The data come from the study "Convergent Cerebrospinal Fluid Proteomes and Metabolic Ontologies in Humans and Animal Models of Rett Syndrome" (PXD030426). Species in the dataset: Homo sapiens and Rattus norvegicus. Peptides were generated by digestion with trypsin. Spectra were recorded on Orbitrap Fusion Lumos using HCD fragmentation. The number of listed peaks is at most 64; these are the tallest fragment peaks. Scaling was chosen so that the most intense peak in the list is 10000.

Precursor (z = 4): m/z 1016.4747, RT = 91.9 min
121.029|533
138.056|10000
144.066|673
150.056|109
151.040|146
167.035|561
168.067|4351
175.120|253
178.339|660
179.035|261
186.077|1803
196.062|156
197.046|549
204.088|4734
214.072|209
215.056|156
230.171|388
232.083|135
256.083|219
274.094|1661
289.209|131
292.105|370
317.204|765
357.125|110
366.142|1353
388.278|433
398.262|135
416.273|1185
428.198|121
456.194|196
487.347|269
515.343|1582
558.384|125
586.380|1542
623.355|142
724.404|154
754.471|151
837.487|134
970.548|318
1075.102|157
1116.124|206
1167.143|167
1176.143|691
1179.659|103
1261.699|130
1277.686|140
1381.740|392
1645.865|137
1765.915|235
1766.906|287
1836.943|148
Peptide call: [TMT6plex]-SVVAPATDGGLN[Glycan:HexNAc4Hex5NeuAc1]LTSTFLR with an M+1 precursor - 0.90
Mods: a TMT 6/10/11-plex tag on the N-terminus and an N-glycan of composition HexNAc4Hex5NeuAc1 on N12; Molecular formula: C165[13C]4H278N29[15N]O83; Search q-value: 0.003; From protein: Prostaglandin-H2 D-isomerase (PTGDS, P41222); Location: 67-85; Taxon: Homo sapiens; Precursor neutral mass: 4061.870 Da (M+1 peak); Order taken from the database: P5-A6, T7-D8, G9-N12, S15-L18
Assignments:
  138.06 ox HexNAc fragment
  144.07 ox HexNAc fragment
  168.07 ox HexNAc-2H2O
  175.12 y1
  186.08 ox HexNAc-H2O
  204.09 ox HexNAc
  230.17 cleaved tag
  274.09 ox NeuAc-H2O
  289.21 a1
  292.11 ox NeuAc
  317.20 b1
  366.14 ox HexHexNAc
  388.28 a2
  398.26 b2-H2O
  416.27 b2
  487.35 a3
  515.34 b3
  558.38 a4
  586.38 b4
  623.36 y5
  724.40 y6
  754.47 b6
  837.49 y7
  970.55 b8
  1176.14 Y1 2+
  1179.66 b11-H2O
  1277.69 Y2 2+